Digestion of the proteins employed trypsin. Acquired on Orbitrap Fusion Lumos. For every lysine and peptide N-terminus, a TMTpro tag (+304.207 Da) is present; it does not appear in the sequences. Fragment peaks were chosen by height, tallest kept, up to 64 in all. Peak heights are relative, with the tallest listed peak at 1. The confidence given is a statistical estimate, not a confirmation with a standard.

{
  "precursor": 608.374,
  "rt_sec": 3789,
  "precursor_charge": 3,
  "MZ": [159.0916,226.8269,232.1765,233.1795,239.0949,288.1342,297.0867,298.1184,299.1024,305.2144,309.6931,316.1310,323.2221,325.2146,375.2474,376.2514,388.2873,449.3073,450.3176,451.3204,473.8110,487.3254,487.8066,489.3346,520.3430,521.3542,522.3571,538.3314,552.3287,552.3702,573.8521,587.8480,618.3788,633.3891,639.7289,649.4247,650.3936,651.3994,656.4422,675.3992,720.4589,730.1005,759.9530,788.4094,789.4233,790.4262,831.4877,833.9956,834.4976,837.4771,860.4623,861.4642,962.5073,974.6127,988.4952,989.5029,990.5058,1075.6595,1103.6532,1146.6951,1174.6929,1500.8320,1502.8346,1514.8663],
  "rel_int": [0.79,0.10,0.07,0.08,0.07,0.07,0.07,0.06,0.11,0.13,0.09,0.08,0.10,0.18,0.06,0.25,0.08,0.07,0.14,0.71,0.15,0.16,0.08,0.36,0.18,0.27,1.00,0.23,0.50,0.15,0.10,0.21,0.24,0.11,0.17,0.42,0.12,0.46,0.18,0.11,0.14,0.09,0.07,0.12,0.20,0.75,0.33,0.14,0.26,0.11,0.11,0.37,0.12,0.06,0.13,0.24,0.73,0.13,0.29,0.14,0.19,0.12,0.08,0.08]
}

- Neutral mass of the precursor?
  1822.100 Da, where the mass equals 3 times (m/z − 1.00728).

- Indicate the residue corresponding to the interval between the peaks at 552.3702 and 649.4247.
  The gap amounts to 97.0545; the matching residue is proline (P) at residue mass 97.0528.

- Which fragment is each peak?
  451.3204 y1 +K, 552.3702 y2 +T, 649.4247 y3 +P, 325.2146 y3²⁺, 720.4589 y4 +A, 974.6127 b6, 487.8066 b6²⁺, 1103.6532 b7 +E, 552.3287 b7²⁺, 1174.6929 b8 +A, 587.8480 b8²⁺, 831.4877 y5-H2O, 656.4422 b3-NH3, 1075.6595 a7, 1146.6951 a8, 305.2144 cleaved tag

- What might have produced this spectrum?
  RLVPGFEAPTK 0.99

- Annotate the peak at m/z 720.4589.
  m/z 720.4589 is labelled y4, which refers to the last 4 residues (APTK), charge 1+.